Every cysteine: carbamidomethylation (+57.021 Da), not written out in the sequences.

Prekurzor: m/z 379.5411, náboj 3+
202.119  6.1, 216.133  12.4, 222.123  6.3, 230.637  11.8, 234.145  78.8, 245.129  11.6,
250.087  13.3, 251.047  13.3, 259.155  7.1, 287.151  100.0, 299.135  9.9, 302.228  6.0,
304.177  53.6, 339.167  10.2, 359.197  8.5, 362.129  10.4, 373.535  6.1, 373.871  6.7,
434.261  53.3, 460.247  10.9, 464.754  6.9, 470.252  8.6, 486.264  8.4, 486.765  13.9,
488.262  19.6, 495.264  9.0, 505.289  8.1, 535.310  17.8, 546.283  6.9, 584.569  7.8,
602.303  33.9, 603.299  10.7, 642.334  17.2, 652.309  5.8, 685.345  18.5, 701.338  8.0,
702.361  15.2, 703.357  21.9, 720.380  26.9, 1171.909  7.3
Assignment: FRPSNTK(+72.02)SK
Estimated confidence: 0.75
Precursor neutral mass: 1135.601 Da
Peak labels:
ion	m/z
y2	234.145
y3	434.261
y4	535.310
b2	304.177
b4	488.262
b5	602.303
b6	703.357
y2-H2O	216.133
y4-H2O++	259.155
y8-H2O++	486.264
b2-NH3	287.151
b4-H2O	470.252
b6-H2O	685.345
p-H2O+++	373.535
PSN internal	299.135
p-H2O+++ isotope	373.871

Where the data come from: Taxon: Homo sapiens. Recorded for this sample: strain: HepG2; material: cells; health: hepatoblastoma; genotype: SIRT1 knockout; extract: lysine lactylation peptide enrichment (pan anti-Kla). Cleavage enzyme: trypsin. Spectra from Q Exactive HF, fragmentation method HCD.